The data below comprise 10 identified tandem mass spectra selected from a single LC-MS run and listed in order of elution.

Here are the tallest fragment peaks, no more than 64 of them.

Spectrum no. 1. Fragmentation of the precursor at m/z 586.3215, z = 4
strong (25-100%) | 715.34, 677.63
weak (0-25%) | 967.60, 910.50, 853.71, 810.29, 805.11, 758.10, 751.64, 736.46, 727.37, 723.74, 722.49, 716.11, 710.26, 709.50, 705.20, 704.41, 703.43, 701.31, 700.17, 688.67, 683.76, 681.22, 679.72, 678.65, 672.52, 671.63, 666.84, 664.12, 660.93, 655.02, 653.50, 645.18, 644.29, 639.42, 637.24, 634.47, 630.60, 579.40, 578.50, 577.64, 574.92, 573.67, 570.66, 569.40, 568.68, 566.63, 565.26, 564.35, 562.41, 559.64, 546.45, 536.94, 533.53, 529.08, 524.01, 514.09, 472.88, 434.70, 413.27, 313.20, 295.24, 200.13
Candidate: AKLPNISFKYDNQTYKVQGK - 0.99
Mods: none
Calculated monoisotopic mass: 2341.2430 Da
Matched peaks:
- 200.13: b_2
- 295.24: b_3-H2O
- 313.20: b_3
- 637.24: b_6
- 645.18: y_16^3
- 677.63: y_17^3
- 709.50: y_18-NH3^3 or y_18-H2O^3
- 715.34: y_18^3

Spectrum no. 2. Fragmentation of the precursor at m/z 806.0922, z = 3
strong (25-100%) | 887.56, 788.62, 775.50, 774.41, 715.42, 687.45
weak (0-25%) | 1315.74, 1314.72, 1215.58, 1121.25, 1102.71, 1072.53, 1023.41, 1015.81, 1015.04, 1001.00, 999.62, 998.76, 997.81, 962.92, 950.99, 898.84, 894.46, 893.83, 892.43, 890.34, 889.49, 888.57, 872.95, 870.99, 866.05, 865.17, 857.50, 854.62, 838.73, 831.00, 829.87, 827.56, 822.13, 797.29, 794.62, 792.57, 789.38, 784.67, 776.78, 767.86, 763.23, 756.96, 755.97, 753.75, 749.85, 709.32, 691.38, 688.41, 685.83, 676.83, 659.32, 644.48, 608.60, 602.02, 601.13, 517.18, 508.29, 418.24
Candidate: SADNQNKQITDVSKISGLVNER - 0.99
Mods: none
Calculated monoisotopic mass: 2415.2354 Da
Matched peaks:
- 418.24: y_3
- 608.60: b_11^2
- 687.45: y_6
- 688.41: y_6 M+1
- 715.42: y_19^3
- 774.41: y_7
- 775.50: y_7 M+1
- 822.13: b_15^2
- 887.56: y_8
- 888.57: y_8 M+1
- 950.99: y_17^2 or b_18^2
- 999.62: b_9
- 1015.04: y_18^2
- 1102.71: y_10
- 1215.58: b_11
- 1314.72: b_12
- 1315.74: b_12 M+1

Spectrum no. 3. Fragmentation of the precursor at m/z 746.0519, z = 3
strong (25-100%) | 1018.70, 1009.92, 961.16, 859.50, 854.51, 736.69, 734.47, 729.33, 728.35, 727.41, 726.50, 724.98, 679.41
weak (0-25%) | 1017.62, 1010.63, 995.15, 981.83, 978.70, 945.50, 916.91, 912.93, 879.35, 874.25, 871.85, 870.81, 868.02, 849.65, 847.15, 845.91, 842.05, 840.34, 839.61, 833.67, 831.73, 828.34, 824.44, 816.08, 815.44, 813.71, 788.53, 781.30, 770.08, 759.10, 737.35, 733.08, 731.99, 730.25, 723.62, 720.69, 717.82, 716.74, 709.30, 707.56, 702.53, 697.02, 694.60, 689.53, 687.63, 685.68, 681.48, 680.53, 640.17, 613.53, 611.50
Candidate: SLDYQLEKQNYQIDHLTK - 0.99
Mods: none
Calculated monoisotopic mass: 2235.1172 Da
Matched peaks:
- 679.41: y_16^3
- 694.60: y_11^2
- 726.50: y_6
- 759.10: y_12^2
- 815.44: y_13^2
- 854.51: y_7
- 961.16: y_15^2
- 995.15: b_16^2
- 1017.62: y_8
- 1018.70: y_16^2

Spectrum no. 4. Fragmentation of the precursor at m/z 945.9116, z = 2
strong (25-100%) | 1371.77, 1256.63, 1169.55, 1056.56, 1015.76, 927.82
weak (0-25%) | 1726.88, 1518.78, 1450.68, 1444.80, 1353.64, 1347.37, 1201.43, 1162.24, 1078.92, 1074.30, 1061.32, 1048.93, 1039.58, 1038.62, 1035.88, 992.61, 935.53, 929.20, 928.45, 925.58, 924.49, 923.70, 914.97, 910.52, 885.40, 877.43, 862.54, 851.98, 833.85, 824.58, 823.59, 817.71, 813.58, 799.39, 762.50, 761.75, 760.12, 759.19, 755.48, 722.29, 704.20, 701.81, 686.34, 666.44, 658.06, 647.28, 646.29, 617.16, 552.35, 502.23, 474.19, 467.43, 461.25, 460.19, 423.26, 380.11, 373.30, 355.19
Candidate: EDGAFDSIDQM[Oxidation]NEYLK - 0.99
Mods: oxidation on M11
Calculated monoisotopic mass: 1889.7989 Da
Matched peaks:
- 355.19: b_4-H2O
- 373.30: b_4
- 423.26: y_3
- 502.23: b_5-H2O
- 552.35: y_4
- 666.44: y_5
- 686.34: y_11^2
- 722.29: b_7
- 760.12: y_12^2
- 813.58: y_6
- 924.49: y_7-NH3
- 925.58: y_7-NH3 M+1
- 1056.56: y_8
- 1169.55: y_9
- 1256.63: y_10
- 1353.64: y_11-H2O
- 1371.77: y_11
- 1450.68: b_13-H2O
- 1518.78: y_12

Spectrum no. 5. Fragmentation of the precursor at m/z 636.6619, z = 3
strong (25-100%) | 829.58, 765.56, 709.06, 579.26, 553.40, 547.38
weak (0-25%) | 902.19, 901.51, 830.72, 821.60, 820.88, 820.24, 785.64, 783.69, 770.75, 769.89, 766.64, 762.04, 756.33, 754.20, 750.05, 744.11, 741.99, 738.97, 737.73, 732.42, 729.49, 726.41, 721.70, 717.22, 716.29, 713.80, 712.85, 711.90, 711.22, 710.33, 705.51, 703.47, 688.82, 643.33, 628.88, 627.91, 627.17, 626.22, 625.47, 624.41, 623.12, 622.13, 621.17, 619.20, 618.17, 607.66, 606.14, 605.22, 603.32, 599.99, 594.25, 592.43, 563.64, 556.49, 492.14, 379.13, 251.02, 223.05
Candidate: SYQLMSSGVYSFKVSPK - 0.90
Mods: none
Calculated monoisotopic mass: 1906.9499 Da
Matched peaks:
- 223.05: a_2
- 251.02: b_2
- 379.13: b_3
- 492.14: b_4
- 547.38: y_10-H2O^2 or y_15-H2O^3
- 553.40: y_15^3
- 556.49: y_10^2
- 599.99: y_11^2
- 605.22: b_5-H2O
- 606.14: b_5-NH3
- 607.66: y_16^3
- 623.12: b_5
- 643.33: y_12^2
- 709.06: y_13^2
- 710.33: b_6
- 765.56: y_14^2
- 829.58: y_15^2

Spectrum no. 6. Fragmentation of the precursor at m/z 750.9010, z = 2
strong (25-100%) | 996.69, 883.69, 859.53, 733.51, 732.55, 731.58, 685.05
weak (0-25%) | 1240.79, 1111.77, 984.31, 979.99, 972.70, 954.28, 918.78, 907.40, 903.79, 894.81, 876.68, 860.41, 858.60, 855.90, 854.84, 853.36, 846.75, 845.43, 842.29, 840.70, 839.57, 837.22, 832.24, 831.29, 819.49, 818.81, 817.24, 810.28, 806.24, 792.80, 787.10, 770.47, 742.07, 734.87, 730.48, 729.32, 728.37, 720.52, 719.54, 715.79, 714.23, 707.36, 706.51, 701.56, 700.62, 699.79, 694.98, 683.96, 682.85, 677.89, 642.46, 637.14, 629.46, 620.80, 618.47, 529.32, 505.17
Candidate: TGQEILKLIDEQN - 0.99
Mods: none
Calculated monoisotopic mass: 1499.7831 Da
Matched peaks:
- 505.17: y_4
- 529.32: b_5
- 618.47: y_5
- 642.46: b_6
- 700.62: y_12^2
- 731.58: y_6
- 742.07: prec-H2O^2
- 770.47: b_7
- 859.53: y_7
- 860.41: y_7 M+1
- 883.69: b_8
- 972.70: y_8
- 996.69: b_9
- 1111.77: b_10
- 1240.79: b_11

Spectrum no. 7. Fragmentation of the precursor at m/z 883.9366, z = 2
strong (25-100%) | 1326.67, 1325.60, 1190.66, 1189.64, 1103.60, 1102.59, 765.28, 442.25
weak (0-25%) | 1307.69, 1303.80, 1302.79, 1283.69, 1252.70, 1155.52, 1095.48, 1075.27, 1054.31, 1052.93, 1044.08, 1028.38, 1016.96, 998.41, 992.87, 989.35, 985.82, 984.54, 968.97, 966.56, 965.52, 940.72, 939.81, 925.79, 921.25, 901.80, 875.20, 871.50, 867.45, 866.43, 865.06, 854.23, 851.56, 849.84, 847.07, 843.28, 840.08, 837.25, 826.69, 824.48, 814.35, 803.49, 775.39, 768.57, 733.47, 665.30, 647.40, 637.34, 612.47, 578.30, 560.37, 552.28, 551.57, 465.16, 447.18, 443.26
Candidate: TAEYISPDDYGIPGIR - 0.90
Mods: none
Calculated monoisotopic mass: 1765.8523 Da
Matched peaks:
- 442.25: y_4
- 443.26: y_4 M+1
- 447.18: b_4-H2O
- 465.16: b_4
- 560.37: b_5-H2O
- 578.30: b_5
- 612.47: y_6
- 637.34: a_6
- 647.40: b_6-H2O
- 665.30: b_6
- 733.47: y_13^2
- 775.39: y_7
- 1102.59: y_10
- 1103.60: y_10 M+1
- 1155.52: b_10
- 1189.64: y_11
- 1190.66: y_11 M+1
- 1302.79: y_12
- 1303.80: y_12 M+1
- 1307.69: b_12-H2O
- 1325.60: b_12
- 1326.67: b_12 M+1

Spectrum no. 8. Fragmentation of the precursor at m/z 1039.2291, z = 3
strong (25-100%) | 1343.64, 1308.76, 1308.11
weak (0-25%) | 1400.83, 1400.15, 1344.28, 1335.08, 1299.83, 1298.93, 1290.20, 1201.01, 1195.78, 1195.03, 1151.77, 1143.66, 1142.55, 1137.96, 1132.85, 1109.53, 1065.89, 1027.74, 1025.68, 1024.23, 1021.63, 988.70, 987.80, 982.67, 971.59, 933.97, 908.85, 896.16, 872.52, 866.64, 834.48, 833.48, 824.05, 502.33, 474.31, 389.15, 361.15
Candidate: GFIIAPENGSGVGTAVNTIADKGIPIVAYDR - 0.90
Mods: none
Calculated monoisotopic mass: 3114.6350 Da
Matched peaks:
- 502.33: b_5
- 833.48: y_7
- 834.48: y_7 M+1
- 872.52: y_26^3
- 896.16: y_27^3
- 971.59: y_29^3
- 987.80: y_19^2
- 1137.96: y_23^2
- 1195.03: y_24^2
- 1299.83: y_12-H2O
- 1308.11: y_26^2
- 1343.64: y_27^2
- 1400.15: y_28^2

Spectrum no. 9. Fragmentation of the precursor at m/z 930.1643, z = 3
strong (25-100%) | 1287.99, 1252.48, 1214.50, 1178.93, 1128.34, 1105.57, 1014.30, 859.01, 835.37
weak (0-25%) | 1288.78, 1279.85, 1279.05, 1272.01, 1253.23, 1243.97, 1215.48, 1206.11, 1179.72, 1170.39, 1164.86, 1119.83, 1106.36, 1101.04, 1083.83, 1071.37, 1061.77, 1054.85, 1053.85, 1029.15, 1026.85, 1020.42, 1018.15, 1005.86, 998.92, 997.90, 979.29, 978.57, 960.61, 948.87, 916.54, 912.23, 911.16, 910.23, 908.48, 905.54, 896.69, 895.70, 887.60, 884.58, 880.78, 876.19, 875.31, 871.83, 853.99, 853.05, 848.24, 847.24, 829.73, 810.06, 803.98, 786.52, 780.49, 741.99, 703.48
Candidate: TIAFTNNAFNNVFKEFNISKKIVE - 0.90
Mods: none
Calculated monoisotopic mass: 2787.4596 Da
Matched peaks:
- 703.48: y_6
- 835.37: y_21^3
- 848.24: y_14^2 or b_22^3
- 859.01: y_22^3
- 1014.30: y_17^2
- 1071.37: y_18^2
- 1128.34: y_19^2
- 1178.93: y_20^2
- 1252.48: y_21^2
- 1272.01: b_22^2
- 1287.99: y_22^2

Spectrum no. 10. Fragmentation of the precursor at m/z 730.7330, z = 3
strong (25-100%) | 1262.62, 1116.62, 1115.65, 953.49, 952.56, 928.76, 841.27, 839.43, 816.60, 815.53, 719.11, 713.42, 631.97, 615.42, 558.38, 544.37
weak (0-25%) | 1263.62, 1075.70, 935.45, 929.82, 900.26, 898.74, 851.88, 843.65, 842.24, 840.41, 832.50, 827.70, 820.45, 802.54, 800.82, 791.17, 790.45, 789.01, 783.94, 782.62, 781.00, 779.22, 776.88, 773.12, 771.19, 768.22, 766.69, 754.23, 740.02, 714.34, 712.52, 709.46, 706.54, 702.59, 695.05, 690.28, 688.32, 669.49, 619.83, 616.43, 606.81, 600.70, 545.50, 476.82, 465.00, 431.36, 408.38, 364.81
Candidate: [Gln->pyro-Glu]-QFNHTEVIYFLSLAIQKR - 0.99
Mods: cyclisation to pyroglutamate on the N-terminus
Calculated monoisotopic mass: 2189.1633 Da
Matched peaks:
- 364.81: y_6^2
- 431.36: y_3
- 465.00: y_8^2
- 476.82: b_8^2
- 544.37: y_4
- 545.50: y_4 M+1
- 558.38: b_9^2
- 615.42: y_5
- 616.43: y_5 M+1
- 619.83: y_10^2
- 631.97: b_10^2
- 790.45: y_13^2
- 815.53: y_7
- 816.60: y_7 M+1
- 839.43: b_7
- 840.41: b_7 M+1
- 841.27: y_14^2
- 928.76: y_8
- 929.82: y_8 M+1
- 935.45: b_8-NH3 or b_16-H2O^2
- 952.56: b_8
- 953.49: b_8 M+1
- 1075.70: y_9
- 1115.65: b_9
- 1116.62: b_9 M+1
- 1262.62: b_10
- 1263.62: b_10 M+1

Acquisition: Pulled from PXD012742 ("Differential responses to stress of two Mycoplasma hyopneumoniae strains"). Organisms in this study: Mesomycoplasma hyopneumoniae J and Mesomycoplasma hyopneumoniae 7448. Protein extracts TCA-acetone precipitated, urea solubilised, reduced, alkylated, trypsin digested, HLB desalted; nanoLC on PepMap C18 with Orbitrap Elite data-dependent top-15 MS/MS, two technical replicates per biological replicate. Digestion enzyme: trypsin. The instrument was LTQ Orbitrap Elite, and the fragmentation method was CID. Fragment tolerance: 0.5 m/z.